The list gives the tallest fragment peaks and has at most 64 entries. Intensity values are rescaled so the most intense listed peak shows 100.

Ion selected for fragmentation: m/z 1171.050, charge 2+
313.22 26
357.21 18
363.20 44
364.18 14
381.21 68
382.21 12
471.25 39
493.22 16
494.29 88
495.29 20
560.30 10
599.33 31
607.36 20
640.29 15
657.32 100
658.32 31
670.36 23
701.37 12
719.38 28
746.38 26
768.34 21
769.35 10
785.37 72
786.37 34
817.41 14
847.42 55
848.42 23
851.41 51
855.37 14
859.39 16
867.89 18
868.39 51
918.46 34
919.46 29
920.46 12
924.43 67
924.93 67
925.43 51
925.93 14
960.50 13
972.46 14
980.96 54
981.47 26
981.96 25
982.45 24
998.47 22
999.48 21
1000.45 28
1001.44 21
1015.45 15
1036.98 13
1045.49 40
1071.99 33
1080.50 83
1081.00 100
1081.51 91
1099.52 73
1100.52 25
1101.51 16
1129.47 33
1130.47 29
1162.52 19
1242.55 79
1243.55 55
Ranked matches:
- NIENWQSQEITFDEILQAY, secure
Elemental formula: C105H153N25O36; Calculated mass: 2340.0910 Da; Share of listed intensity explained: 49%; Protein: Retinaldehyde-binding protein 1 (RLBP1, P12271); Neutral mass: 2340.085 Da; Order taken from the database: N1-E3, S7-Q8, D13-E14, Q17-Y19
Annotation: 657.32 b5 | 494.29 y4 | 1242.55 b10 | 1099.52 y9 | 785.37 b6 | 381.21 y3 | 1243.55 b10 13C | 851.41 y7 | 363.20 y3-H2O | 471.25 b4 | 786.37 b6 13C | 1129.47 b9 | 658.32 b5 13C | 1130.47 b9 13C | 1000.45 b8 | 719.38 y6-NH3 | 981.47 y8-NH3 | 1100.52 y9 13C | 998.47 y8 | 1001.44 b8 13C | 768.34 b6-NH3 | 495.29 y4 13C | 607.36 y5 | 357.21 b3 | 640.29 b5-NH3 | 855.37 b7-NH3 | 972.46 a8 | 382.21 y3 13C | 769.35 b6-NH3 13C

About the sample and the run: Species: Homo sapiens. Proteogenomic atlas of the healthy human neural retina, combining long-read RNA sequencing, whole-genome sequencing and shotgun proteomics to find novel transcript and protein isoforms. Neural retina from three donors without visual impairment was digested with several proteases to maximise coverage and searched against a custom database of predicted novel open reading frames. Retina homogenised, reduced/alkylated, in-solution digestion with trypsin, chymotrypsin or LysC+AspN; Evosep One C18 (30 samples/day), timsTOF Pro 2, positive mode dda-PASEF. Conditions of this sample: material: neural retina; clinical group: healthy (no visual impairment). Proteins were digested with chymotrypsin. Mass spectrometer: timsTOF Pro 2. Expect fragment mass errors of up to 0.5 m/z.